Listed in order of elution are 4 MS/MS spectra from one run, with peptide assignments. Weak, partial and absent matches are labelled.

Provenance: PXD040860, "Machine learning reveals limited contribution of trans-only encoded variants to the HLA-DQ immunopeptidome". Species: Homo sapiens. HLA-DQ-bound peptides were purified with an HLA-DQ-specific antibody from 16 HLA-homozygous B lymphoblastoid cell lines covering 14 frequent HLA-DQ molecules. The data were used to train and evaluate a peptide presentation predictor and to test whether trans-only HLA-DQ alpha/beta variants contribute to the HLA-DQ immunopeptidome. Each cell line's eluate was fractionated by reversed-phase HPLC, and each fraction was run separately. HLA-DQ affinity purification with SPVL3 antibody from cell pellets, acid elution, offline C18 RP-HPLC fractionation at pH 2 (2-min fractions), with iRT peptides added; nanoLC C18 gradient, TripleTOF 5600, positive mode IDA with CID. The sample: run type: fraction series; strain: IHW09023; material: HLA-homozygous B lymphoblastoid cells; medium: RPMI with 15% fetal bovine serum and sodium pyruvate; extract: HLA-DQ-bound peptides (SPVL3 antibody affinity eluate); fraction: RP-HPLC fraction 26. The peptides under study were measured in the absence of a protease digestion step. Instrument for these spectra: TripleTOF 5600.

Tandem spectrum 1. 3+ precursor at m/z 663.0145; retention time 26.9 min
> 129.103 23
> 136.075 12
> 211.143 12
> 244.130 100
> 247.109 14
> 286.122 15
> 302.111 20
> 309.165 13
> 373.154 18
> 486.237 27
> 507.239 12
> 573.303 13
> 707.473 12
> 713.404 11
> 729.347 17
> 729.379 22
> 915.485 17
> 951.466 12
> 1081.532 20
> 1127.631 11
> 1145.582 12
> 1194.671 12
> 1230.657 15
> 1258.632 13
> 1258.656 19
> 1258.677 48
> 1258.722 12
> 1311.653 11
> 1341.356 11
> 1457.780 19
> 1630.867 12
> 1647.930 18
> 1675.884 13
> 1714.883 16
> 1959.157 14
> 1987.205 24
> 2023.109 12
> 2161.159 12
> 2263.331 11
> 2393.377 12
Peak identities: nothing assigned
Leading candidate: none found

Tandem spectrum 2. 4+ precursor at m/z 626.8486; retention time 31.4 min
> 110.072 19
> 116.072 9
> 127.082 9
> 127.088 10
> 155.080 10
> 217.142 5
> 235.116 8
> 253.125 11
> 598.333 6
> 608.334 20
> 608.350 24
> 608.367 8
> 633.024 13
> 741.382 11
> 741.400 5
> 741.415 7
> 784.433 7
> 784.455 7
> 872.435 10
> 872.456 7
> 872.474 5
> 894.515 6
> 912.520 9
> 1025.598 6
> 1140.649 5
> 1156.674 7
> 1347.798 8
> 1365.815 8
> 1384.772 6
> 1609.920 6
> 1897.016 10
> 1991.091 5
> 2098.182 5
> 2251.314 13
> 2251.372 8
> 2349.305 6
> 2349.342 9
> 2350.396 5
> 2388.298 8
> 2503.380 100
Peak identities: 116.072 -> y1, 253.125 -> y2, 741.400 -> y6, 872.435 -> y7, 1897.016 -> y15, 633.024 -> y15(3+), 155.080 -> b2, 608.334 -> b6, 235.116 -> y2-H2O, 741.382 -> y12-H2O(2+), 127.088 -> a2, 110.072 -> imm(H)
Leading candidate: GPPKLDIRKEEKQIMIDIFHP [probable]

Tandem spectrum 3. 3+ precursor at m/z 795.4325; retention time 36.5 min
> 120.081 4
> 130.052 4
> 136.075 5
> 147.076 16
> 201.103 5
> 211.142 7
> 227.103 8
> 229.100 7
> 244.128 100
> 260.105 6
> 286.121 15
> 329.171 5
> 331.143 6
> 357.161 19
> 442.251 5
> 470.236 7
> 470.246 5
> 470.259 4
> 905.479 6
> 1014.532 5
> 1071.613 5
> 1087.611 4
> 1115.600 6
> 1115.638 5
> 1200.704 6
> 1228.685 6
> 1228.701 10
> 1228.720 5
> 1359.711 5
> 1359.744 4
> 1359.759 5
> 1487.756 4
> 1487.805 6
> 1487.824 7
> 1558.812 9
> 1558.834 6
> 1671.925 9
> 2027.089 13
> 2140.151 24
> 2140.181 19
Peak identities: 147.076 -> y1, 244.128 -> y2, 905.479 -> b8, 1115.600 -> b10, 1228.685 -> b11, 1359.744 -> b12, 1487.805 -> b13, 1558.834 -> b14, 1671.925 -> b15, 1014.532 -> b19(2+), 130.052 -> y1-NH3, 227.103 -> y2-NH3, 1087.611 -> a10, 1200.704 -> a11, 201.103 -> int. PM-CO, 211.142 -> int. PL, 229.100 -> int. PM, 260.105 -> int. MQ, 286.121 -> int. PMG, 331.143 -> int. MQA, 357.161 -> int. PMGA, 470.246 -> int. PMGAL
Leading candidate: VSKMRMATPLLMQALPMGALPQ [probable]

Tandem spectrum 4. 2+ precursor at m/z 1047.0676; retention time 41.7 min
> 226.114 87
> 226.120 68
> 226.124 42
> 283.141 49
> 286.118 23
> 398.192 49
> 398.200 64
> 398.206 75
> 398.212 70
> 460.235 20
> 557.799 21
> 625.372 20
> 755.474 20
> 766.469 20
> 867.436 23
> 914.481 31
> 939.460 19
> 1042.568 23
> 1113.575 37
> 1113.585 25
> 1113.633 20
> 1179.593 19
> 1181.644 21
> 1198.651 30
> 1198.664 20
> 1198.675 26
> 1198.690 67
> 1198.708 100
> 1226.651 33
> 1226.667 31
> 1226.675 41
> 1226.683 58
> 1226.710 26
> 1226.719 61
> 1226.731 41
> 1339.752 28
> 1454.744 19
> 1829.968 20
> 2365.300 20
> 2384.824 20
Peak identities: 398.206 -> y4, 867.436 -> y9, 1179.593 -> y12, 460.235 -> b4, 914.481 -> b8, 1042.568 -> b9, 1113.585 -> b10, 1226.675 -> b11, 1454.744 -> b13, 283.141 -> y3-H2O, 1198.675 -> a11
Leading candidate: RMATPLLMQALPMGALPQGP [probable]